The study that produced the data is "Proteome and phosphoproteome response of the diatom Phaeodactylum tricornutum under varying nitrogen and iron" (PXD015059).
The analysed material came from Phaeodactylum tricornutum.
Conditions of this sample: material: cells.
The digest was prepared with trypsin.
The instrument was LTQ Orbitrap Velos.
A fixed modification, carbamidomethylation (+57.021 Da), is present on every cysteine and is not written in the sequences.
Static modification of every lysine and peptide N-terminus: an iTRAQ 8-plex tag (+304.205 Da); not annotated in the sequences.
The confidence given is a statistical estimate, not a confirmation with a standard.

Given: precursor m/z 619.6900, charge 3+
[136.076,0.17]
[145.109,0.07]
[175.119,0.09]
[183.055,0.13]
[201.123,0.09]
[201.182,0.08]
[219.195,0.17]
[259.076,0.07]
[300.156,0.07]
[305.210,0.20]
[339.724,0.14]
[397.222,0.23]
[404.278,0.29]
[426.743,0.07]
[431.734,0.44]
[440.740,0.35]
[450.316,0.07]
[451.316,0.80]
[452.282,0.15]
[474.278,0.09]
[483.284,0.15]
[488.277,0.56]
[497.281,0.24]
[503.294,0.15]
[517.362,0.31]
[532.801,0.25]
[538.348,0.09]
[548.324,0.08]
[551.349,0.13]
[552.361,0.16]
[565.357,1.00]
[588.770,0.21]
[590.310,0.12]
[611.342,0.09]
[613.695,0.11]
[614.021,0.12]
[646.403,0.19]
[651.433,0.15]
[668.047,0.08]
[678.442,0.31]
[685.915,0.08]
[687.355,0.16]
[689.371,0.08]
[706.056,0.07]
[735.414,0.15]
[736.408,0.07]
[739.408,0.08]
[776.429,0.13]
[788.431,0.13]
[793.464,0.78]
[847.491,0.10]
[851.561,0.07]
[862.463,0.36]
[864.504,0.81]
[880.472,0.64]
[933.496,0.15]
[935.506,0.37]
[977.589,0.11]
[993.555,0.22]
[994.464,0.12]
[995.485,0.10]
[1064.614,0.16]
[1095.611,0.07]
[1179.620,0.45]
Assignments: y1 451.316; y2 565.357; y3 678.442; y3^2 339.724; y4 793.464; y5 864.504; y6 977.589; y7 1064.614; b1 404.278; b2 517.362; b3 646.403; b5 880.472; b6 993.555; b8 1179.620; b5-18 862.463; int. SL 201.123; int. LAD 300.156; intact tag 305.210
Top hit: VIEM[Oxidation]SLADLNK
Estimated probability: 0.99
PTMs: oxidation on M4 | Calculated monoisotopic mass: 1856.0539 Da | Mass error: -3.1 ppm | Share of listed intensity explained: 51% | Bond coverage: 10 of 10 | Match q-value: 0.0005 | Organism: Phaeodactylum tricornutum | Measured neutral mass: 1856.048 Da | Order not fixed by the main ion series: none